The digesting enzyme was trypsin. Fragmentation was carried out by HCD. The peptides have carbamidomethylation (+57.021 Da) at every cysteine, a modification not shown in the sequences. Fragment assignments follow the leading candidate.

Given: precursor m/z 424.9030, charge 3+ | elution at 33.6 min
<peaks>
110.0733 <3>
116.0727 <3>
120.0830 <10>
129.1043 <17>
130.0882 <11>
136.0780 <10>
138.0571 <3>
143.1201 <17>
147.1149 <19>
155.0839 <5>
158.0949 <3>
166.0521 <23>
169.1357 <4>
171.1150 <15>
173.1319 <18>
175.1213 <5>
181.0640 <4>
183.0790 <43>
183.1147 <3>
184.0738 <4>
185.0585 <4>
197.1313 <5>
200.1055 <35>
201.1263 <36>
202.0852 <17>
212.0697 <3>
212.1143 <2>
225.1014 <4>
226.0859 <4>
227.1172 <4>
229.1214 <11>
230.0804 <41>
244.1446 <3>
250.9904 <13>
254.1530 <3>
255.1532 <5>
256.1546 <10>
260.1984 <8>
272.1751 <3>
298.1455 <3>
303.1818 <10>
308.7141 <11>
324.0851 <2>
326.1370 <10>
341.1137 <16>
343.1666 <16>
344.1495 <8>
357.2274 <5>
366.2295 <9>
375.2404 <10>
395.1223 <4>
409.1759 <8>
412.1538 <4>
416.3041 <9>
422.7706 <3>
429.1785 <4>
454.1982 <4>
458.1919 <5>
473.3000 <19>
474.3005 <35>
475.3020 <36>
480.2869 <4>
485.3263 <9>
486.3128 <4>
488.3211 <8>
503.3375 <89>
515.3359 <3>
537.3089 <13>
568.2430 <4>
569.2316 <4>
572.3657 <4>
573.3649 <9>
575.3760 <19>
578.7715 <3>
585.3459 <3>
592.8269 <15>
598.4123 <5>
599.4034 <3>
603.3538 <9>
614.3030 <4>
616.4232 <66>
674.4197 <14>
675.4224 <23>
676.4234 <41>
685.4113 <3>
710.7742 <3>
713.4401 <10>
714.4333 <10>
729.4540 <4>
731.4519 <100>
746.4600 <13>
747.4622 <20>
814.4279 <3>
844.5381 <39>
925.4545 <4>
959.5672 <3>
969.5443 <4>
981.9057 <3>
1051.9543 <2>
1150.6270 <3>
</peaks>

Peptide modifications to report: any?
No modification to report.

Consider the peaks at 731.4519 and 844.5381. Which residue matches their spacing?
The peaks are 113.0862 apart, matching leucine or isoleucine (L/I) with residue mass 113.0841.

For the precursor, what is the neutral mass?
The expression (m/z − 1.00728) × 3 evaluates to 1271.687 Da.

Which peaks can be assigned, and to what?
{"y1-H2O": 129.1043, "y1-NH3": 130.0882, "y1": 147.1149, "internal-IS-CO": 173.1319, "b2-NH3": 183.0790, "internal-IS-H2O": 183.1147, "b2": 200.1055, "internal-IS": 201.1263, "internal-ND-CO": 202.0852, "internal-DL": 229.1214, "internal-ND": 230.0804, "internal-SR": 244.1446, "y2": 260.1984, "y5++": 308.7141, "internal-NDL": 343.1666, "internal-DLD": 344.1495, "y6-H2O++": 357.2274, "y6++": 366.2295, "b4-NH3": 412.1538, "y3": 416.3041, "y7++": 422.7706, "b4": 429.1785, "internal-NDLD": 458.1919, "y8++": 480.2869, "y4-H2O": 485.3263, "y4-NH3": 486.3128, "y4": 503.3375, "y9++": 537.3089, "y10-NH3++": 592.8269, "y5-H2O": 598.4123, "y5": 616.4232, "y6-H2O": 713.4401, "y6": 731.4519, "y7": 844.5381, "y8": 959.5672}

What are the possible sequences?
#1 AQNDLDISRIK (prob. 90%)

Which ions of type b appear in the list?
b2 and b4.

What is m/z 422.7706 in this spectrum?
Ion y7++ is the peak at m/z 422.7706: the last 7 residues (LDISRIK), charge 2+.